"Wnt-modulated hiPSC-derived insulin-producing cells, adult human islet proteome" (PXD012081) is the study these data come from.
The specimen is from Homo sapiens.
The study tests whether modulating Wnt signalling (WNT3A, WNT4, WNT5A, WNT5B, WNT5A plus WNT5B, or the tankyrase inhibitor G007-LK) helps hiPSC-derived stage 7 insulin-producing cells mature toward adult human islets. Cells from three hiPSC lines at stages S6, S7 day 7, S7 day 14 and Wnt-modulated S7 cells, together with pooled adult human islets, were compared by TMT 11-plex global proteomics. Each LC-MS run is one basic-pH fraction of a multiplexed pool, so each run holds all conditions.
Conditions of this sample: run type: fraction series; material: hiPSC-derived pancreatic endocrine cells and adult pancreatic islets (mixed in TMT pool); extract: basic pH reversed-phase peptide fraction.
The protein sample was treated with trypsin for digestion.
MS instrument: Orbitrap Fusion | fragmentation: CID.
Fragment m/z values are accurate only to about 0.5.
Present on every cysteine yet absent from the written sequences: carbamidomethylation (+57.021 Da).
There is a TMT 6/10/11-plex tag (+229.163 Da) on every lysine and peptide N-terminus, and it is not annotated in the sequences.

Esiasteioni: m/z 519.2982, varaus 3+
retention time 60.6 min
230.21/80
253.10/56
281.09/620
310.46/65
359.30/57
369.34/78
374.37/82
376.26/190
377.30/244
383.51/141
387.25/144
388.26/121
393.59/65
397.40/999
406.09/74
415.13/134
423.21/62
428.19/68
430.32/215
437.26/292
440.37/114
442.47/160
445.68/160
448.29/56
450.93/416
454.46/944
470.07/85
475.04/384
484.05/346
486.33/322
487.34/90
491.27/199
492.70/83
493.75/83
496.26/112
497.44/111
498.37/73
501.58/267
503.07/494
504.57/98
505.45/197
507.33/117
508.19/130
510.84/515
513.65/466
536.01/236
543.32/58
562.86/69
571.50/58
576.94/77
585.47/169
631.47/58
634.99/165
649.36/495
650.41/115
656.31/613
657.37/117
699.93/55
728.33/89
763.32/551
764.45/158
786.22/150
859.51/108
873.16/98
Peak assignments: 387.25 [y3], 486.33 [y4], 649.36 [y5], 763.32 [y6], 450.93 [y7^2+], 430.32 [b2], 656.31 [b4], 397.40 [b5^2+], 454.46 [b6^2+], 536.01 [b7^2+], 585.47 [b8^2+], 634.99 [b9^2+], 513.65 [precursor-H2O^3+], 487.34 [y4 M+1], 650.41 [y5 M+1], 657.37 [b4 M+1], 764.45 [y6 M+1]
Best candidate: SLPEHNYVVLR
ID confidence: confident
PTMs: only the fixed ones
Molecular formula: C68[13C]4H115N18[15N]O19
Calculated monoisotopic mass: 1554.8721 Da
Error: +0.4 ppm
Share of listed intensity explained: 47%
Bonds covered: 7 of 10
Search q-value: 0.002
Protein match: Rho GTPase-activating protein 8 (ARHGAP8, P85298)
Taxon: Homo sapiens
Precursor neutral mass: 1554.873 Da